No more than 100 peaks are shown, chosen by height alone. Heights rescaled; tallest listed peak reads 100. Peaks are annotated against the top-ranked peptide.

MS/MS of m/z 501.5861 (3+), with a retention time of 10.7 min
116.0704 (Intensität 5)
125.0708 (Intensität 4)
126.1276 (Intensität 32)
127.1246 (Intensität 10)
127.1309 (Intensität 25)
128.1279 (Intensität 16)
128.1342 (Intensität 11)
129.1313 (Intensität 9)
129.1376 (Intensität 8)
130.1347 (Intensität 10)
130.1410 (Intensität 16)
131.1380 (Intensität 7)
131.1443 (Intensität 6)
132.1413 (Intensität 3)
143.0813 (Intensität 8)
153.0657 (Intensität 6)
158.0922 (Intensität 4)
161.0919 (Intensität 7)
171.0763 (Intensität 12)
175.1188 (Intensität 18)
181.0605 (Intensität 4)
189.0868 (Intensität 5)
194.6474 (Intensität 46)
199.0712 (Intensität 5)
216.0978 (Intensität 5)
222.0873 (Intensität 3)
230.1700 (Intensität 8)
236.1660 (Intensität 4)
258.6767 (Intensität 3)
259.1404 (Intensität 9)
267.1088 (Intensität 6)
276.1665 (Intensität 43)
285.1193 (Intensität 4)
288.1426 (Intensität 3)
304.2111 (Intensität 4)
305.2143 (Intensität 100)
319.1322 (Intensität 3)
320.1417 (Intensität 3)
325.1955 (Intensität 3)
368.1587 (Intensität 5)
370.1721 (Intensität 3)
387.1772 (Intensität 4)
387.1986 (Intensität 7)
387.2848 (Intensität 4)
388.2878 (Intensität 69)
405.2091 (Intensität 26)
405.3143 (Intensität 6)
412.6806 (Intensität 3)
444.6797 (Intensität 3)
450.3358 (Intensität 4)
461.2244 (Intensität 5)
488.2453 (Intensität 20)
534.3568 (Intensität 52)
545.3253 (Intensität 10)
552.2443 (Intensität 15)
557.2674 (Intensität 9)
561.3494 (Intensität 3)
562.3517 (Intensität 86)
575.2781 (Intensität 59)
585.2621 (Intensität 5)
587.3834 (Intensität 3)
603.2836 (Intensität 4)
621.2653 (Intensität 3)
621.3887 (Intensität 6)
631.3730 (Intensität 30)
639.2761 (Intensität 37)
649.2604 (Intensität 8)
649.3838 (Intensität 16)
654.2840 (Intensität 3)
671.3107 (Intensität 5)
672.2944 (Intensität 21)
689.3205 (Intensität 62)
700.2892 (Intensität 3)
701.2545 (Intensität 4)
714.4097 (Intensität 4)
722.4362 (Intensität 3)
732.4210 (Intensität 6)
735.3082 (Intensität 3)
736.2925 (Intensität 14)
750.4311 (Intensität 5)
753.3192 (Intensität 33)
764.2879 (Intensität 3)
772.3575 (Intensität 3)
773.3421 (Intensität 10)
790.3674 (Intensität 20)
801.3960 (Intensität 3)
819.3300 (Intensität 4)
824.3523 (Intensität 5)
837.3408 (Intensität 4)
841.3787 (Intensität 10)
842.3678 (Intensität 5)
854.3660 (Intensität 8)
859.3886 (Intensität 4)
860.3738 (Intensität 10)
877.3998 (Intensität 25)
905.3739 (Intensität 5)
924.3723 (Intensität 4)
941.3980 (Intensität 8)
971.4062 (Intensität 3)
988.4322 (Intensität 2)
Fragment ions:
  126.13 reporter ion
  127.12 reporter ion
  127.13 reporter ion
  128.13 reporter ion
  128.13 reporter ion
  129.13 reporter ion
  129.14 reporter ion
  130.13 reporter ion
  130.14 reporter ion
  131.14 reporter ion
  131.14 reporter ion
  132.14 reporter ion
  158.09 y1-NH3
  161.09 internal-ST-CO
  171.08 internal-ST-H2O
  175.12 y1
  189.09 internal-ST
  216.10 internal-TN
  259.14 y2-NH3
  276.17 y2
  288.14 y5-CH4SO²⁺
  305.21 cleaved tag
  320.14 y5²⁺
  325.20 b3²⁺
  368.16 y6-H2O²⁺
  387.20 y3-H2O
  405.21 y3
  405.31 a1
  488.25 y4-CH4SO
  534.36 a2
  545.33 b2-NH3
  552.24 y4
  562.35 b2
  575.28 y5-CH4SO
  621.27 y5-H2O
  621.39 a3
  631.37 b3-H2O
  639.28 y5
  649.38 b3
  689.32 y6-CH4SO
  722.44 a4
  732.42 b4-H2O
  735.31 y6-H2O
  736.29 y6-NH3
  750.43 b4
  753.32 y6
  790.37 y7-CH4SO
  837.34 y7-NH3
  854.37 y7
  877.40 y8-CH4SO
  924.37 y8-NH3
  941.40 y8
Top candidate: K(+304.21)ESTNSM(+15.99)ETR
Reliability: 0.85
Other contenders: (+304.21)-KESTNSM(+15.99)ETR (confidence 0.10)
The doubt is over which residue is modified.
Modified residues: a TMTpro tag on K1 and oxidation on M7
Calculated mass: 1501.7367 Da
Error: -0.2 ppm
From protein: Prefoldin subunit 3 (Vbp1, P61759)
Residues: 94-103
Residues the ladder does not order: K1-E2

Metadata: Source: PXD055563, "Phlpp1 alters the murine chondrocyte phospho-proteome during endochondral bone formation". Species of origin: Mus musculus. Sample conditions: material: chondrocytes; extract: total protein (unenriched); fraction: 09. Digestion enzyme: trypsin. The mass spectrometer used for acquisition was Orbitrap Fusion Lumos.